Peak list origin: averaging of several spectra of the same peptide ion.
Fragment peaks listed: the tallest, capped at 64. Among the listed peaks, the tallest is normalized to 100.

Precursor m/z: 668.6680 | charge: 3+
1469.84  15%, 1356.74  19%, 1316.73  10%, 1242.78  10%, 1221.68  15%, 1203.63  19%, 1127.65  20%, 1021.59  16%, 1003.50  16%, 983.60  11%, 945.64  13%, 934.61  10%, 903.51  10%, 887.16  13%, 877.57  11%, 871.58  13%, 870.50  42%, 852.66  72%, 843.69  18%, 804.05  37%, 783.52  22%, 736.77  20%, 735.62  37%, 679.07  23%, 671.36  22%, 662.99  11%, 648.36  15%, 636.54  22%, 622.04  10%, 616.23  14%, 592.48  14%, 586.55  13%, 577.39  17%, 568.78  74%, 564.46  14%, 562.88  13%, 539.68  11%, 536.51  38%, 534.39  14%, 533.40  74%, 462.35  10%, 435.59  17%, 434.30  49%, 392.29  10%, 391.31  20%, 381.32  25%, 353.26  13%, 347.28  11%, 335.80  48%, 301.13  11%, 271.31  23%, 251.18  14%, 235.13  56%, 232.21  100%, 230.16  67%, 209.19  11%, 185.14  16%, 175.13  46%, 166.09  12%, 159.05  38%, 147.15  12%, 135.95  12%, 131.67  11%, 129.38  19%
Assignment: SAAAPHLNDGSLSIHVSDGR (confident, 99%)
Mods: none | Elemental formula: C83H134N28O30 | Explained intensity: 69% | Backbone bonds with an ion: 18 of 19
Fragment annotation: 159.05 b2, 175.13 y1, 230.16 b3, 232.21 y2, 301.13 b4, 335.80 y6(2+), 347.28 y3, 434.30 y4, 533.40 y5, 534.39 y5 13C, 564.46 y11(2+), 568.78 y16(3+), 616.23 y18(3+), 622.04 y12(2+), 648.36 b7, 662.99 prec-H2O(3+), 679.07 y13(2+), 735.62 y14(2+), 783.52 y7, 804.05 y15(2+), 843.69 y16-H2O(2+), 852.66 y16(2+), 870.50 y8, 871.58 y8 13C, 877.57 b9, 887.16 b18(2+), 934.61 b10, 983.60 y9, 1003.50 b11-H2O, 1021.59 b11, 1127.65 y11, 1203.63 b13-H2O, 1221.68 b13, 1242.78 y12, 1316.73 b14-H2O, 1356.74 y13, 1469.84 y14

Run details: This one is from Zea mays. Fragmentation type: HCD. Fragment tolerance: 0.5 m/z.